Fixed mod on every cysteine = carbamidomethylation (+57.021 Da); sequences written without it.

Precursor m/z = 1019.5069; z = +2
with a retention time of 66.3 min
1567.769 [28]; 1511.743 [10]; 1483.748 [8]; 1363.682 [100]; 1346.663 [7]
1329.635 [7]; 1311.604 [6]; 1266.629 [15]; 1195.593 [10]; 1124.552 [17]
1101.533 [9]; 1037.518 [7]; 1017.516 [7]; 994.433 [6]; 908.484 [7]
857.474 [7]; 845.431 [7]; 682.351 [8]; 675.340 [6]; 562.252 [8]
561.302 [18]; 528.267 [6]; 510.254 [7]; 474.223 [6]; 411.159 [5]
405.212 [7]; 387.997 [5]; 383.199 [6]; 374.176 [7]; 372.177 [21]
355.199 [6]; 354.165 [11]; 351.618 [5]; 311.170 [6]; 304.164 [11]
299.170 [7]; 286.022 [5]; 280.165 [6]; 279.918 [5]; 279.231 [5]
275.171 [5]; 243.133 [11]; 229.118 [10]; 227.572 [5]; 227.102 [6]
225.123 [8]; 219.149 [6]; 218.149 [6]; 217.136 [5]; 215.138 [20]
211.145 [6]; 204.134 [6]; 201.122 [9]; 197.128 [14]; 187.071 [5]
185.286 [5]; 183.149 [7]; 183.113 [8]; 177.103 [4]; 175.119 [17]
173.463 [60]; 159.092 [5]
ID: EIEVGFPAASETEYQLVR
Confidence in the match: 99%
Close rivals: none in contention
Modified residues: none; Calculated mass: 2037.0055 Da; Explained intensity: 52%; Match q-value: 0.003; Neutral mass: 2036.999 Da
What each peak is:
1567.769 [28] y14; 1511.743 [10] unassigned; 1483.748 [8] unassigned; 1363.682 [100] y12; 1346.663 [7] y12-NH3
1329.635 [7] unassigned; 1311.604 [6] unassigned; 1266.629 [15] y11; 1195.593 [10] y10; 1124.552 [17] y9
1101.533 [9] unassigned; 1037.518 [7] y8; 1017.516 [7] unassigned; 994.433 [6] unassigned; 908.484 [7] y7
857.474 [7] unassigned; 845.431 [7] unassigned; 682.351 [8] y12(2+); 675.340 [6] b6; 562.252 [8] unassigned
561.302 [18] unassigned; 528.267 [6] b5; 510.254 [7] b5-H2O; 474.223 [6] unassigned; 411.159 [5] unassigned
405.212 [7] int YQL; 387.997 [5] unassigned; 383.199 [6] unassigned; 374.176 [7] unassigned; 372.177 [21] b3
355.199 [6] unassigned; 354.165 [11] b3-H2O; 351.618 [5] unassigned; 311.170 [6] unassigned; 304.164 [11] int VGF
299.170 [7] unassigned; 286.022 [5] unassigned; 280.165 [6] unassigned; 279.918 [5] unassigned; 279.231 [5] unassigned
275.171 [5] unassigned; 243.133 [11] b2; 229.118 [10] int EV; 227.572 [5] unassigned; 227.102 [6] unassigned
225.123 [8] b2-H2O; 219.149 [6] unassigned; 218.149 [6] unassigned; 217.136 [5] unassigned; 215.138 [20] a2
211.145 [6] unassigned; 204.134 [6] unassigned; 201.122 [9] int EV-CO; 197.128 [14] unassigned; 187.071 [5] unassigned
185.286 [5] unassigned; 183.149 [7] unassigned; 183.113 [8] unassigned; 177.103 [4] unassigned; 175.119 [17] y1
173.463 [60] unassigned; 159.092 [5] unassigned

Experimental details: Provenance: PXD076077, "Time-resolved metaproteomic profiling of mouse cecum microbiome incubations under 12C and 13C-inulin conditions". Mouse cecal microbial communities were incubated anaerobically in diluted medium with inulin, either unlabeled or uniformly 13C-labeled, to trace substrate assimilation into proteins by proteomic stable isotope probing. Samples were taken over a 24-hour time course (0–24 h) with biological replicates and analysed by label-free metaproteomics. Peptides were generated by digestion with trypsin. Instrument and fragmentation method: Orbitrap Fusion, HCD.